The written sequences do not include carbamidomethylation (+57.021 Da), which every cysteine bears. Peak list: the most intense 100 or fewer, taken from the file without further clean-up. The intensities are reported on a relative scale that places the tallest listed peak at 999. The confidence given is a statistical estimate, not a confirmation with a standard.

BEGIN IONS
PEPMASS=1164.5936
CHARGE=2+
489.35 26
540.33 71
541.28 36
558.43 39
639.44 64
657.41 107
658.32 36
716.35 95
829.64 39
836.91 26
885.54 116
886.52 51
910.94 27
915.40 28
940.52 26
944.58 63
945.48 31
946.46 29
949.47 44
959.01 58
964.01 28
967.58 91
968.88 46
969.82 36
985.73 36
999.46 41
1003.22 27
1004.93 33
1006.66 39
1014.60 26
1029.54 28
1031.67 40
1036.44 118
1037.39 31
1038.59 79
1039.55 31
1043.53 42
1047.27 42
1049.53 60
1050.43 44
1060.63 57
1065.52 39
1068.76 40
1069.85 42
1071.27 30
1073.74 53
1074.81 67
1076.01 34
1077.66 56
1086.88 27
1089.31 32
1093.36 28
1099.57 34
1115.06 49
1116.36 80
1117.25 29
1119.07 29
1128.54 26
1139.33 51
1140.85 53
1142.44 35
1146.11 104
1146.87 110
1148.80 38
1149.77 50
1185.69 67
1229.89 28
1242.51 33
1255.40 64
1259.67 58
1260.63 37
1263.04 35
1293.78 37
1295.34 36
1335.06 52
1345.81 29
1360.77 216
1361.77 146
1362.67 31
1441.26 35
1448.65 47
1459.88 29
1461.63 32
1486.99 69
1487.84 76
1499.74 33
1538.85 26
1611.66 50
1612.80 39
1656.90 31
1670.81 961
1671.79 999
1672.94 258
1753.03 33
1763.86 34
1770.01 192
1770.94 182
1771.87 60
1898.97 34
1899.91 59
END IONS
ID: ETVVEVPNVTWEDIGGLDNIK via the M+1 peak, probability 99%
Molecular formula: C103H163N25O36
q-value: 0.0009
Precursor neutral mass: 2327.173 Da (M+1 peak)
Order not fixed by the main ion series: E1-V4, P7-N8, W11-E12, G15-L17, D18-K21
What each peak is:
mz,ion
489.35,y4
716.35,y7
829.64,y8
944.58,y9
1259.67,y11
1360.77,y12
1459.88,y13
1670.81,y15
1770.01,y16
885.54,y16(2+)
1898.97,y17
558.43,b5
657.41,b6
967.58,b9
1068.76,b10
1753.03,y16-17
540.33,b5-18
639.44,b6-18
949.47,b9-18
658.32,b6 iso1
945.48,y9 iso1
1260.63,y11 iso1
1361.77,y12 iso1
1671.79,y15 iso1
1770.94,y16 iso1

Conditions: Sample organism: Ceratopteris richardii. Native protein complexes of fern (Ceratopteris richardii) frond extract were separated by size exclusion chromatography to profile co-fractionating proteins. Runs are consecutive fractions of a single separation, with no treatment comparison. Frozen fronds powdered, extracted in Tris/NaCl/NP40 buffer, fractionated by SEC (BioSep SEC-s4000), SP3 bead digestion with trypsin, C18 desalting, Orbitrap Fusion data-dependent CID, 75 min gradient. Experimental condition: run type: fraction series; material: frond extract; extract: native extract, size exclusion chromatography. The protein sample was treated with trypsin for digestion. Instrument: Orbitrap Fusion. The fragment scans are low resolution (about ±0.5 m/z).